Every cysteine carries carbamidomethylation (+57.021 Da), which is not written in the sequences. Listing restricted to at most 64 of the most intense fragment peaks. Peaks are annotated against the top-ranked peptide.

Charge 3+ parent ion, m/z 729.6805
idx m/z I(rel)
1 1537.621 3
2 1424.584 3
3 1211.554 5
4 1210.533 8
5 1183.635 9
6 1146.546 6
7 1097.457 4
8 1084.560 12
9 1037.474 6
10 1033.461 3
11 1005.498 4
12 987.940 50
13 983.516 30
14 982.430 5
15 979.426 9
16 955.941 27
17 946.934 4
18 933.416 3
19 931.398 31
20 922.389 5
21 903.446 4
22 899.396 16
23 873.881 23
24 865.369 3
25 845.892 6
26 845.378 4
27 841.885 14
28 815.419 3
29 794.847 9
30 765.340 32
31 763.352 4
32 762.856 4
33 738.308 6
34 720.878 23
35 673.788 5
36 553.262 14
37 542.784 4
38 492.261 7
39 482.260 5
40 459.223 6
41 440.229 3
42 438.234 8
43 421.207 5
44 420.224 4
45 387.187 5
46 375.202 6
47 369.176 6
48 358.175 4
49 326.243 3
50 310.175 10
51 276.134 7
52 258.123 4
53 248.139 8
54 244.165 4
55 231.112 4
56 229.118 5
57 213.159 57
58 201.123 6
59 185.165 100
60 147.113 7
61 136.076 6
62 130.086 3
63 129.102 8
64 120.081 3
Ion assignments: 185.165 = a2 | 213.159 = b2 | 987.940 = y16^2+ | 765.340 = y6 | 931.398 = y15^2+ | 955.941 = y16-CH4SO^2+ | 873.881 = y14^2+ | 899.396 = y15-CH4SO^2+ | 553.262 = y4 | 841.885 = y14-CH4SO^2+ | 310.175 = y2 | 979.426 = y16-NH3^2+ | 794.847 = y12^2+ | 438.234 = y3 | 129.102 = y1-H2O | 147.113 = y1 | 738.308 = y11^2+ | 1037.474 = y17^2+ | 136.076 = imm Y | 201.123 = int(LD-CO) | 673.788 = y10^2+ | 421.207 = y3-NH3 | 922.389 = y15-H2O^2+ | 229.118 = int(LD) | 387.187 = int(LDGT) | 845.378 = y13^2+ | 420.224 = y3-H2O | 763.352 = y12-CH4SO^2+ isotope | 762.856 = y12-CH4SO^2+ | 865.369 = y14-NH3^2+ | 326.243 = b3 | 130.086 = y1-NH3
Rank 1: LVLDGTIEYM[Oxidation]RDPDDQYK, probability 99%
Elemental formula: C95H147N23O34S; Monoisotopic mass: 2186.0202 Da; Matched intensity: 70%; Taxon: Homo sapiens

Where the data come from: Sample species: Homo sapiens. Tandem mass spectra were obtained by HCD.